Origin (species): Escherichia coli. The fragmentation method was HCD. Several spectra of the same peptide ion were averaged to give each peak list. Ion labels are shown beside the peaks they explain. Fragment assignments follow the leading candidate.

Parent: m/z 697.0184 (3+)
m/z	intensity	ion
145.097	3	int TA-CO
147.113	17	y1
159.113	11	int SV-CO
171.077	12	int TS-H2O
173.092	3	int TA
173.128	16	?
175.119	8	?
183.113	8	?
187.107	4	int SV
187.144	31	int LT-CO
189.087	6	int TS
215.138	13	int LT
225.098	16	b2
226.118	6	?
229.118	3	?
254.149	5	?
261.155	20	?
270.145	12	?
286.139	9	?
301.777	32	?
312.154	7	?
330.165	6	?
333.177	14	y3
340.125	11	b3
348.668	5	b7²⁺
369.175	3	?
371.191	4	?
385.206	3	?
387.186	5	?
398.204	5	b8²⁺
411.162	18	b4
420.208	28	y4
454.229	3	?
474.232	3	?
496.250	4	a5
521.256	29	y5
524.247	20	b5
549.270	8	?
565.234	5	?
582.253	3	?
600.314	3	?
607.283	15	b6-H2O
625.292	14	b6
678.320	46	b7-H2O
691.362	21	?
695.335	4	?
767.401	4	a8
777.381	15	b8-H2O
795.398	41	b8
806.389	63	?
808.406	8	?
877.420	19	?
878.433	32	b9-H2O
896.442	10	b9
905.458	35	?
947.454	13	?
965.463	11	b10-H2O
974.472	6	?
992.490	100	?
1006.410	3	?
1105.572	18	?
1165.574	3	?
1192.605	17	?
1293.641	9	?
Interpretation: SHDALTAVTSLSVDK[Carbamyl]TSGEK
Certainty: 0.99
Molecular formula: C86H145N25O35 | Calculated monoisotopic mass: 2088.0335 Da | Intensity explained: 47% | From protein: Large ribosomal subunit protein bL32 (rpmF, P0A7N4) | Position in protein: 18-37 | Order not fixed by the main ion series: S1-H2, S10-K15, G18-E19